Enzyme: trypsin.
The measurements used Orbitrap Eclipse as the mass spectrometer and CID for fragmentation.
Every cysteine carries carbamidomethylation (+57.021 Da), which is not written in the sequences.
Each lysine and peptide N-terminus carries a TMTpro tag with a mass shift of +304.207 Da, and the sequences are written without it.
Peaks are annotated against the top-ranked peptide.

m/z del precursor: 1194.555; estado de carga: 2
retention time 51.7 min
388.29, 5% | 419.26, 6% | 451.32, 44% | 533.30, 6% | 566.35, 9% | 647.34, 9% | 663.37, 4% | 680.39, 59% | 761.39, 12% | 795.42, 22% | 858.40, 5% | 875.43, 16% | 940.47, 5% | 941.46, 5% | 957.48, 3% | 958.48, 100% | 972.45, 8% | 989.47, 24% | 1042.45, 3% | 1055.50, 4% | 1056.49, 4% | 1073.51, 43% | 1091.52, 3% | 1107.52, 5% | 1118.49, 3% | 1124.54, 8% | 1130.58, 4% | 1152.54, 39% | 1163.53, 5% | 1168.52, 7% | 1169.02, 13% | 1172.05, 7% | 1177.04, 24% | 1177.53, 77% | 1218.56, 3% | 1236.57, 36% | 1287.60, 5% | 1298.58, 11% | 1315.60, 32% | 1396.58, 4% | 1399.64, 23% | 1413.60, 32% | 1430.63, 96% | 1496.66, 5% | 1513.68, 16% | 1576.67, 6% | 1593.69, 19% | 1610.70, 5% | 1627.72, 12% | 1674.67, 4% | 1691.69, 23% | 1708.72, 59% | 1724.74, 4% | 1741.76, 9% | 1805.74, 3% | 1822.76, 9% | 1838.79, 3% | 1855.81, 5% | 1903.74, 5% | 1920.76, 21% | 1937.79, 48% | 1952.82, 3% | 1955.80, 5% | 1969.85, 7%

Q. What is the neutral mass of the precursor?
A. Taking the proton mass 1.00728 off the m/z and then multiplying by 2 gives 2387.095 Da.

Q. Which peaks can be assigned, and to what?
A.
451.32 y1 +K
566.35 y2 +D
680.39 y3 +N
795.42 y4 +D
958.48 y5 +Y
1073.51 y6 +D
1236.57 y7 +Y
1399.64 y8 +Y
1513.68 y9 +N
1627.72 y10 +N
1741.76 y11 +N
1855.81 y12 +N
1969.85 y13 +N
419.26 b1 +N
533.30 b2 +N
647.34 b3 +N
761.39 b4 +N
875.43 b5 +N
989.47 b6 +N
1152.54 b7 +Y
1315.60 b8 +Y
1430.63 b9 +D
1593.69 b10 +Y
1708.72 b11 +D
1822.76 b12 +N
1937.79 b13 +D
663.37 y3-NH3
940.47 y5-H2O
941.46 y5-NH3
1055.50 y6-H2O
1056.49 y6-NH3
1218.56 y7-H2O
1496.66 y9-NH3
1610.70 y10-NH3
1724.74 y11-NH3
1838.79 y12-NH3
1952.82 y13-NH3
858.40 b5-NH3
972.45 b6-NH3
1298.58 b8-NH3
1413.60 b9-NH3
1576.67 b10-NH3
1691.69 b11-NH3
1805.74 b12-NH3
1920.76 b13-NH3
1124.54 a7
1287.60 a8

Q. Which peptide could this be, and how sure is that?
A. NNNNNNYYDYDNDK (99%)

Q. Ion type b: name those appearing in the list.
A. b1, b2, b3, b4, b5, b6, b7, b8, b9, b10, b11, b12 and b13.

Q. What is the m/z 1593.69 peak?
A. The peak at m/z 1593.69 comes from b10, that is, the first 10 residues (NNNNNNYYDY), charge 1+.

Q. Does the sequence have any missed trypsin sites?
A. Count: 0.

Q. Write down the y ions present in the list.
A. y1, y2, y3, y4, y5, y6, y7, y8, y9, y10, y11, y12 and y13.